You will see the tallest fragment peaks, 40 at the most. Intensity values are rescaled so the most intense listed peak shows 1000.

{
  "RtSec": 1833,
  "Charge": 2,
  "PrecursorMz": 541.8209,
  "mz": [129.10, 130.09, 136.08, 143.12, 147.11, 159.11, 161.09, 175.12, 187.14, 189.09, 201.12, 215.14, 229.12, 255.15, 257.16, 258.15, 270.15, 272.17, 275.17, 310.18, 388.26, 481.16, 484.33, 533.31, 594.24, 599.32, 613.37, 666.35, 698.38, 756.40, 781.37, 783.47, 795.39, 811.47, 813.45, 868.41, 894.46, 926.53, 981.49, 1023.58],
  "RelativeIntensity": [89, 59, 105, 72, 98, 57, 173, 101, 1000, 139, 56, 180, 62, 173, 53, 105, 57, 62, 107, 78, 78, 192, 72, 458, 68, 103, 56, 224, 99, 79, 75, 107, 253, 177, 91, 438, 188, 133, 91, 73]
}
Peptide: RLAEEVLPR - 99%
Modifications: none
Theoretical neutral mass: 1081.6244 Da
Error: +2.6 ppm
Matched intensity: 28%
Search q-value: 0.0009
Measured neutral mass: 1081.627 Da
Order taken from the database: A3-E4
Peak identities: 175.12 y1+; 255.15 y2-NH3+; 272.17 y2+; 484.33 y4+; 533.31 prec-NH3++; 599.32 b5+; 613.37 y5+; 698.38 b6+; 783.47 a7+; 811.47 b7+; 813.45 y7+; 926.53 y8+

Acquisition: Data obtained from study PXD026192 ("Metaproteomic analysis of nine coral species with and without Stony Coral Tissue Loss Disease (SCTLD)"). Cleavage enzyme: trypsin. The instrument was Orbitrap Fusion Lumos.